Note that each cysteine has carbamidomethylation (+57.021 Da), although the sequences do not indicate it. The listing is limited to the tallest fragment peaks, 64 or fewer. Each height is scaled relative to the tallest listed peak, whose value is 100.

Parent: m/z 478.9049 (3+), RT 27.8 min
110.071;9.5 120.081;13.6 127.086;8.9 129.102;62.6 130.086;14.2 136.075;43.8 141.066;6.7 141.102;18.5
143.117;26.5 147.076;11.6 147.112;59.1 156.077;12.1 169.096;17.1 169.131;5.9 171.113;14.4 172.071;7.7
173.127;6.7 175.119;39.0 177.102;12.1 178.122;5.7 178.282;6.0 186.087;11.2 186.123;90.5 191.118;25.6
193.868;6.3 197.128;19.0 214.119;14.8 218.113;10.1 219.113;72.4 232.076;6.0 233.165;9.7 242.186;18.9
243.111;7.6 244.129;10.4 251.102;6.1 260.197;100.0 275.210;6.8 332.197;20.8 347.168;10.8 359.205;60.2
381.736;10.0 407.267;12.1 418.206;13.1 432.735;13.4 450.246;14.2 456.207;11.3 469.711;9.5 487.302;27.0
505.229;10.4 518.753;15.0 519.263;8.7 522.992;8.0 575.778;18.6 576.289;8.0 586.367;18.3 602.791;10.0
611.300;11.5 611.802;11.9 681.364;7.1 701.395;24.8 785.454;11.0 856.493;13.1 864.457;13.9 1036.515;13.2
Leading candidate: NVANGDYDVKPSR
Confidence: very strong
Close rivals: n/a
Molecular formula: C60H95N19O22
Share of listed intensity explained: 35%
Bond coverage: 9 of 12
Observed mass: 1433.693 Da
Order not fixed by the main ion series: N1-V2, G5-D6, P11-S12
Peaks accounted for:
136.075 → Y immonium
175.119 → y1
186.123 → a2
214.119 → b2
243.111 → internal-ANG
359.205 → y3
432.735 → y7++
487.302 → y4
518.753 → y9++
575.778 → y10++
586.367 → y5
602.791 → y11-NH3++
611.300 → y11++
611.802 → y11++ isotope
701.395 → y6
864.457 → y7
1036.515 → y9

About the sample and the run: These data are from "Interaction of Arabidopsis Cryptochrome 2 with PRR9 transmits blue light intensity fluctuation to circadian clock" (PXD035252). The sample was prepared from Arabidopsis thaliana. Sample details: genotype: PRR9:PRR9-GFP transgenic; material: seedlings; treatment: blue light 40 µmol m-2 s-1; time: 5 h blue light from ZT0 (ZT5); medium: MS medium with 3% sucrose; extract: GFP-Trap immunoprecipitation of PRR9-GFP, on-bead trypsin digest. Enzyme: trypsin. Fragmentation: HCD; instrument: Orbitrap Fusion Lumos.